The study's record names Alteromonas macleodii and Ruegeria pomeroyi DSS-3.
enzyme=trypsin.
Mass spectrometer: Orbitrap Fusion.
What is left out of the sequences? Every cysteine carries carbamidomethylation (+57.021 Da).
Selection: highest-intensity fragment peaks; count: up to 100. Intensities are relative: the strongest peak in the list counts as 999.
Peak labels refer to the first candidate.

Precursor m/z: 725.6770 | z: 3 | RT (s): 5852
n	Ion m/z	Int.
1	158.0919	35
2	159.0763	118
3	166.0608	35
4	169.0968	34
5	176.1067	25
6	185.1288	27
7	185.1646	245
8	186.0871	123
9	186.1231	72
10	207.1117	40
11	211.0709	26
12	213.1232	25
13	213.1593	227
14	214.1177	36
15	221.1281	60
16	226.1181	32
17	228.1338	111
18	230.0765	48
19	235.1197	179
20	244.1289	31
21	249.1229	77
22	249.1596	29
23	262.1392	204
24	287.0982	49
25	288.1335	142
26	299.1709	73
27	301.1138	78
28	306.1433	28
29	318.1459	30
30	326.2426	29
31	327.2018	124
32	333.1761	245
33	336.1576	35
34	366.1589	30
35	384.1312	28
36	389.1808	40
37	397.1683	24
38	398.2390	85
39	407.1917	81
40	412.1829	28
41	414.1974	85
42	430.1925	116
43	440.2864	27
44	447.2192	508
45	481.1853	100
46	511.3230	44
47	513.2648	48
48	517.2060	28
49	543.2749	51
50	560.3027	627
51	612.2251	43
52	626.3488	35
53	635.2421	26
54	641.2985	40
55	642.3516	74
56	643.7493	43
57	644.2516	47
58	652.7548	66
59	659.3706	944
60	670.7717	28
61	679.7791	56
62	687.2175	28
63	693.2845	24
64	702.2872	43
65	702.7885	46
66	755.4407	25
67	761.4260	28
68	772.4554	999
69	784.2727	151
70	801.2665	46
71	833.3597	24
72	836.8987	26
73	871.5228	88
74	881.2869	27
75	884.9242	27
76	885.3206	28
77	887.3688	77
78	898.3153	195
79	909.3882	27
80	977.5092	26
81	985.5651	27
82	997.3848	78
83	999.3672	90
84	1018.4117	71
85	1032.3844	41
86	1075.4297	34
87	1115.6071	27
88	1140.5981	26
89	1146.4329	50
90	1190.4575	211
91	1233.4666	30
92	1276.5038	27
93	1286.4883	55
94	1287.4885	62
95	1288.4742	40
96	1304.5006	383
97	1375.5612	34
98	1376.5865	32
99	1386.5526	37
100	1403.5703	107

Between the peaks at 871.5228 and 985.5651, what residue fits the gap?
Measured gap 114.0423 versus residue mass 114.0429: a match to asparagine (N).

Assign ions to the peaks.
y7	772.4554
y6	659.3706
y5	560.3027
y4	447.2192
b12	1304.5006
y3	333.1761
VI-CO internal	185.1646
VI internal	213.1593
b11	1190.4575
y2	262.1392
PH internal	235.1197
b3-H2O	288.1335
NVI internal	327.2018
NA internal	186.0871
b2	159.0763
y4-NH3	430.1925
IN internal	228.1338
b13	1403.5703
PHMD internal	481.1853
y8	871.5228
VINA internal	398.2390
INAD internal	414.1974
b4	407.1917
NAD internal	301.1138
FT internal	249.1229
b8	887.3688
INA internal	299.1709
NV-CO internal	186.1231
b9	1018.4117
b12^2+	652.7548
b12-H2O isotope	1287.4885
FT-CO internal	221.1281
b12-H2O	1286.4883
y5-NH3	543.2749
GDN internal	287.0982
DN internal	230.0765
b12-H2O^2+ isotope	644.2516
b13^2+ isotope	702.7885
b12-H2O^2+	643.7493
PHMDM internal	612.2251
b13^2+	702.2872
b6	641.2985
b4-H2O	389.1808
b13-NH3	1386.5526
NV internal	214.1177
SFT internal	336.1576
NA-CO internal	158.0919
b10	1075.4297
y2-H2O	244.1289
PHM internal	366.1589
SFT-H2O internal	318.1459
IVI internal	326.2426
HMD internal	384.1312
b3	306.1433
a12	1276.5038
y16^2+	884.9242
y9	985.5651
IVIN internal	440.2864
b13-H2O^2+	693.2845

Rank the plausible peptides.
ASFTPHMDMGDNVIVINADK (prob. 99%)

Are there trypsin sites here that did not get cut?
None present.

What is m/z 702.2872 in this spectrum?
m/z 702.2872: b13^2+, the first 13 residues (ASFTPHMDMGDNV), charge 2+.

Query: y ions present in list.
y2, y3, y4, y5, y6, y7, y8, y9 and y16.

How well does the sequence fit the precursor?
Referenced to the computed m/z of 725.6785, the error is -2.0 ppm.